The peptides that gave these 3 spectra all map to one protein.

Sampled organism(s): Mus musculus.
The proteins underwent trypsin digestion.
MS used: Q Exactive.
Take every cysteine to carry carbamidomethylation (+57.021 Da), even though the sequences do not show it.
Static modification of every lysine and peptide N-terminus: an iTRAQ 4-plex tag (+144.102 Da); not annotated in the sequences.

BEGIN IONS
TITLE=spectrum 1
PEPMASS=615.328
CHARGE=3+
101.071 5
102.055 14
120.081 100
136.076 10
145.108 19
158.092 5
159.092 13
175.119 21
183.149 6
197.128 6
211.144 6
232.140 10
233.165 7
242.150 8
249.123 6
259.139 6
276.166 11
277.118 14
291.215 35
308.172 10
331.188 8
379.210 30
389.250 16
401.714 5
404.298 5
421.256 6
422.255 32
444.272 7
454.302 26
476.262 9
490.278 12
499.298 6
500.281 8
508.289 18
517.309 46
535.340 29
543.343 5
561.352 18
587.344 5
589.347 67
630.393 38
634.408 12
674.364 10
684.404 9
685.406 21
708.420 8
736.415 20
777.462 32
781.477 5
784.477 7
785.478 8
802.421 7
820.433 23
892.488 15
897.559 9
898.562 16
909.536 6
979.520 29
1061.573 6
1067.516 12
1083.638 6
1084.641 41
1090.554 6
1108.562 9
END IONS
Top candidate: YAPIFESDFIQITR
Confidence: 0.99
Peak assignments: imm Q (101.071), imm E (102.055), imm F (120.081), imm Y (136.076), intact tag (145.108), y1-NH3 (158.092), y1 (175.119), int. PI-CO (183.149), int. PI (211.144), int. IQ (242.150), int. FE-CO (249.123), y2-NH3 (259.139), y2 (276.166), int. FE (277.118), b1 (308.172), b2 (379.210), y3 (389.250), b3 (476.262), y4-H2O (499.298), y4-NH3 (500.281), y4 (517.309), a4 (561.352), b4 (589.347), y5 (630.393), a5 (708.420), b5 (736.415), y6 (777.462), y7 (892.488), y8 (979.520), b8 (1067.516), y9-H2O (1090.554), y9 (1108.562)

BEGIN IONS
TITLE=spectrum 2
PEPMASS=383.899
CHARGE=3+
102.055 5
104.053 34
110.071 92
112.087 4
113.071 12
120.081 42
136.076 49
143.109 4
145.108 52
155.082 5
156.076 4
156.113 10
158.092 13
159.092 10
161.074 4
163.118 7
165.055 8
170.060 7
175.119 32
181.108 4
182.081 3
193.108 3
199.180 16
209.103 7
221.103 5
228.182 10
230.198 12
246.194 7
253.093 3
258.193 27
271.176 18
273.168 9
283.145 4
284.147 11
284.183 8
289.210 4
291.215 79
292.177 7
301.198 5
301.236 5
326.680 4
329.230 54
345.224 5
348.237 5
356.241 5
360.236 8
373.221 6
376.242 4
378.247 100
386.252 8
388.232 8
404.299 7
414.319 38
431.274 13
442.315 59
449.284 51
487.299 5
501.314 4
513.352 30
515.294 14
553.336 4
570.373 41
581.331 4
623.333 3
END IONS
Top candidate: IALAGMASK
Confidence: 0.90
Peak assignments: imm M (104.053), intact tag (145.108), a1 (230.198), b1 (258.193), y1 (291.215), a2 (301.236), b2 (329.230), y2-H2O (360.236), y2 (378.247), a3 (414.319), y3-H2O (431.274), b3 (442.315), y3 (449.284), b4 (513.352), b5 (570.373)

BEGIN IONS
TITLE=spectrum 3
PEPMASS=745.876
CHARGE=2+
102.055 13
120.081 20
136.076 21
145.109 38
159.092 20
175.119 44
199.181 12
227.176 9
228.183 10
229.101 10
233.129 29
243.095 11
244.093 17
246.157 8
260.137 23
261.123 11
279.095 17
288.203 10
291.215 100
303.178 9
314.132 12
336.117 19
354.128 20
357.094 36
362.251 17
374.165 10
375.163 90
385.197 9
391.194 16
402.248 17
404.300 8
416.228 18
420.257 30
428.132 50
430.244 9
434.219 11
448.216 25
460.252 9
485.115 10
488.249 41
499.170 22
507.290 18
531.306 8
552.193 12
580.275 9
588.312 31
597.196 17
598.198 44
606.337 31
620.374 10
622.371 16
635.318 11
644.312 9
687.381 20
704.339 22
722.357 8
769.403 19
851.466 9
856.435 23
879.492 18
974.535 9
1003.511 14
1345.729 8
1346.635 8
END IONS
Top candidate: DDLFSYWEK
Confidence: 0.99
Peak assignments: imm E (102.055), imm F (120.081), imm Y (136.076), intact tag (145.109), imm W (159.092), b1 (260.137), y1 (291.215), b2 (375.163), y2-H2O (402.248), y2 (420.257), a3 (460.252), b3 (488.249), y3 (606.337), b4 (635.318), b5-H2O (704.339), b5 (722.357), y4 (769.403), y5 (856.435), y6 (1003.511)

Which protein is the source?
Golgi associated RAB2 interactor family member 4 (Garin4, B7XG49).

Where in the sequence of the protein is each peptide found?
YAPIFESDFIQITR (48-61), DDLFSYWEK (169-177), IALAGMASK (343-351).

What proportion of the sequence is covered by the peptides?
32 of 585 amino acid residues (5%).